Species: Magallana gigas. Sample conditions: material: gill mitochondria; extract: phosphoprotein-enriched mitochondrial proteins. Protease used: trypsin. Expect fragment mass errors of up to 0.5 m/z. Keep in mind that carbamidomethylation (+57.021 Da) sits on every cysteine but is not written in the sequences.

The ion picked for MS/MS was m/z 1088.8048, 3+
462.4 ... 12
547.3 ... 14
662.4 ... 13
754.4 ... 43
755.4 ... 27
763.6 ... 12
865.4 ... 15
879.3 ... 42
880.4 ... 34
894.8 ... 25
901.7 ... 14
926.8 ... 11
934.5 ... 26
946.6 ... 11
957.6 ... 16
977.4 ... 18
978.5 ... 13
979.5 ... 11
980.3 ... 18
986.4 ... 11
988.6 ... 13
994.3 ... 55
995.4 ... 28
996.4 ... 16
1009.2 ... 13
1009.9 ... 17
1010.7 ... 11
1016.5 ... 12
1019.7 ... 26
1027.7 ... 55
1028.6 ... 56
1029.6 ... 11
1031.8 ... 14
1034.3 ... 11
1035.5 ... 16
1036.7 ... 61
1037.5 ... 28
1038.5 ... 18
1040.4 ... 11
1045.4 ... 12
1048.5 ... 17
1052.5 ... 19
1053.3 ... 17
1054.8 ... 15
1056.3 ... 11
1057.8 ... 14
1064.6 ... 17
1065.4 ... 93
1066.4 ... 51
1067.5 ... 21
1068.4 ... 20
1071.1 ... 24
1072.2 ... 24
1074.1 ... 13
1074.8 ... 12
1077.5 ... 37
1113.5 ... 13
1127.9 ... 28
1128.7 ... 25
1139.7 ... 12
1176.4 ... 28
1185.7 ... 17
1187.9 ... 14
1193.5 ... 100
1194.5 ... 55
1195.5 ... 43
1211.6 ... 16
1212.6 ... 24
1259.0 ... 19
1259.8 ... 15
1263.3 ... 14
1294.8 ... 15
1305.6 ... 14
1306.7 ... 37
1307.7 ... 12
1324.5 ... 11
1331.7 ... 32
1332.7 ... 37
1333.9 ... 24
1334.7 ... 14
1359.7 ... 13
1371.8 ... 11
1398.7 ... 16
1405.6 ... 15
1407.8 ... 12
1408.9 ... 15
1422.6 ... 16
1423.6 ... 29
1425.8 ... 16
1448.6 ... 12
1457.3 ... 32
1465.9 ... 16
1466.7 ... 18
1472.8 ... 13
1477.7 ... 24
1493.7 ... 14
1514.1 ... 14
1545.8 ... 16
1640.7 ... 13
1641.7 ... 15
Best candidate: GKEQCPNYSFWQDFGNLQADGCDLVCR - confident
Chemical formula: C139H202N40O46S3
Precursor mass error: +2.0 ppm
Intensity explained: 36%
Bond coverage: 15 of 26
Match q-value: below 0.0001
Stretches of unproven order: G1-C5, P6-Y8, S9-F10, Q12-D13, G15-N16, G21-C22, L24-V25
Peak identities:
547.3: y4
662.4: y5
879.3: y7
894.8: b14^2+
934.5: y16^2+
977.4: b8
978.5: b8 iso1
994.3: y8
995.4: y8 iso1
1027.7: y17^2+
1036.7: b17^2+
1065.4: y9
1066.4: y9 iso1
1193.5: y10
1194.5: y10 iso1
1306.7: y11
1307.7: y11 iso1
1331.7: y22^2+
1359.7: b23^2+
1465.9: b25^2+
1545.8: b26^2+
1640.7: b13
1641.7: b13 iso1